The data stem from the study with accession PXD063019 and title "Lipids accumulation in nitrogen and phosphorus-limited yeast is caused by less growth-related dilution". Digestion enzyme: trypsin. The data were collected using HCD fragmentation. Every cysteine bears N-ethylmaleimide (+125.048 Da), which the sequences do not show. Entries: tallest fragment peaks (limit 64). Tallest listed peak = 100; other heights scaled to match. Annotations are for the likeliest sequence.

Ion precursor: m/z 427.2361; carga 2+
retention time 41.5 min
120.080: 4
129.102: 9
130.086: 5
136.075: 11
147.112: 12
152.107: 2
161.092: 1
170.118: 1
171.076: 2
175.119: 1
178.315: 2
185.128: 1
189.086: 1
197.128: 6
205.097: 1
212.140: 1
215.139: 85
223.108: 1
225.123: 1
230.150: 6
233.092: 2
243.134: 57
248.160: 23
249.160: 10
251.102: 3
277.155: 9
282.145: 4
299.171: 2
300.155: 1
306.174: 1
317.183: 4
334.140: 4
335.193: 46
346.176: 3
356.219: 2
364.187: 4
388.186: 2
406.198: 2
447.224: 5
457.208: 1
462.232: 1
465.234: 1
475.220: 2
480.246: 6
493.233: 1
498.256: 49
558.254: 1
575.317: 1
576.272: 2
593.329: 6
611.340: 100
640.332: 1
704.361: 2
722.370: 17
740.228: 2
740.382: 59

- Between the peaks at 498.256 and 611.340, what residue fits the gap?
  A difference of 113.084 is observed; it matches leucine or isoleucine (L/I), residue mass 113.084.

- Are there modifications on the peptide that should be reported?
  Modifications to report: none.

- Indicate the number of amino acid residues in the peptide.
  The peptide has 7 residues.

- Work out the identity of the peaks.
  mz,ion
147.112,y1 +K
248.160,y2 +T
335.193,y3 +S
498.256,y4 +Y
611.340,y5 +I
306.174,y5²⁺
740.382,y6 +E
243.134,b2 +LE
356.219,b3 +I
129.102,y1-H2O
130.086,y1-NH3
230.150,y2-H2O
317.183,y3-H2O
480.246,y4-H2O
593.329,y5-H2O
722.370,y6-H2O
225.123,b2-H2O
215.139,a2
161.092,int ST-CO
171.076,int ST-H2O
189.086,int ST
223.108,int YS-CO
233.092,int YS-H2O
249.160,int IY-CO
251.102,int YS
277.155,int IY
346.176,int IYS-H2O
364.187,int IYS
388.186,int EIY-H2O
406.198,int EIY
465.234,int IYST
493.233,int EIYS
136.075,imm Y

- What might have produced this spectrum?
  LEIYSTK (98%)

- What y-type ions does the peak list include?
  y1, y2, y3, y4, y5 and y6.

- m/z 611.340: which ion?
  That peak, m/z 611.340, is y5: the last 5 residues (IYSTK), charge 1+.

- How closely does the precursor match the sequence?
  Since the calculated m/z is 427.2369, the error works out to -1.9 ppm.

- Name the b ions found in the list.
  b2 and b3.